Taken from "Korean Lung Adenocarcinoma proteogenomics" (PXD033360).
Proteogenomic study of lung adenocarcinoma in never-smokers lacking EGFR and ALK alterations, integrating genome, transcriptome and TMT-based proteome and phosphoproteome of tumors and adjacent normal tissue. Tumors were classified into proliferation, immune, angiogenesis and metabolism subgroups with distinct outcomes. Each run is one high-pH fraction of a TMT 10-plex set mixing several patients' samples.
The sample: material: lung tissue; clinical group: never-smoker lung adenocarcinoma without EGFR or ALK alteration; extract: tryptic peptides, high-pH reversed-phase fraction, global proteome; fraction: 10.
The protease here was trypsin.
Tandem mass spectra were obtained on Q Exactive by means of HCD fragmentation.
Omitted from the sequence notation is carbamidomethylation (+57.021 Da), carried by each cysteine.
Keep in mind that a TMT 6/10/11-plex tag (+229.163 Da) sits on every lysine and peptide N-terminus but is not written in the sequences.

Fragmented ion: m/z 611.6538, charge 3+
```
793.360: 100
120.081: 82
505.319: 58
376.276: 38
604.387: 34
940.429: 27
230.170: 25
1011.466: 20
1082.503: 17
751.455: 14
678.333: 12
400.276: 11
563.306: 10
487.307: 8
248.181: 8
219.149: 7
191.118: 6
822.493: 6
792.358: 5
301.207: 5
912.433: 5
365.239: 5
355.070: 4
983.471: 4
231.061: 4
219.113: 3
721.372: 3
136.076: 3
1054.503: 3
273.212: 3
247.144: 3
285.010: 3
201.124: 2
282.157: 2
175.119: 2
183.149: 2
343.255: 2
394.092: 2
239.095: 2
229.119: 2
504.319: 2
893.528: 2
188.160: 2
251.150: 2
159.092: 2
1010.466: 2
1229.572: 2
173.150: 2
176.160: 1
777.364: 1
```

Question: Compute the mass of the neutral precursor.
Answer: Taking the proton mass 1.00728 off the m/z and then multiplying by 3 gives 1831.940 Da.

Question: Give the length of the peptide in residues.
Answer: 12 residues.

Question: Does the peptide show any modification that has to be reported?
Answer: Yes (dioxidation on M3).

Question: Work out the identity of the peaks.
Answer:
b5 793.360
imm F 120.081
y2 505.319
y1 376.276
y3 604.387
b6 940.429
whole tag 230.170
b7 1011.466
b8 1082.503
y4 751.455
b4 678.333
b2 400.276
b3 563.306
y2-H2O 487.307
int(FV-CO) 219.149
int(FA-CO) 191.118
y5 822.493
b1 301.207
a6 912.433
a7 983.471
int(DD) 231.061
int(FA) 219.113
a8 1054.503
a1 273.212
int(FV) 247.144
int(VE-CO) 201.124
int(M[Dioxidation]DD) 394.092
int(VE) 229.119
y6 893.528
b9 1229.572

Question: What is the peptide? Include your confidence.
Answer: {"AVM[Dioxidation]DDFAAFVEK": 0.90}

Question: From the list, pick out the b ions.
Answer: b1, b2, b3, b4, b5, b6, b7, b8 and b9.